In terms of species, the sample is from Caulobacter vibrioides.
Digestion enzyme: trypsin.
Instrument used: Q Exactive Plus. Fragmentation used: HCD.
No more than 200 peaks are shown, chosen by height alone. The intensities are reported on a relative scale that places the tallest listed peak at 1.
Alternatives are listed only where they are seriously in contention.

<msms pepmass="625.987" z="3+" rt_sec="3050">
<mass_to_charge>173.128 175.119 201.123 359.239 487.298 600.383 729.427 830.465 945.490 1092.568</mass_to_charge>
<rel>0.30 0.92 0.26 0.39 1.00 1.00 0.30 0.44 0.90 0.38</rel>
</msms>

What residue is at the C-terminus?
Arginine, R.

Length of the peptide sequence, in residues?
Its length is 18 residues.

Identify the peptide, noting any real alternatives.
#1 LSETAGPGAFDTEIQALR (near certain, 99%)

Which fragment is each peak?
487.298 y4, 600.383 y5, 175.119 y1, 945.490 y8, 830.465 y7, 359.239 y3, 1092.568 y9, 173.128 a2, 729.427 y6, 201.123 b2

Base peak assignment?
Peak at m/z 487.298, assigned y4: the last 4 residues (QALR), charge 1+.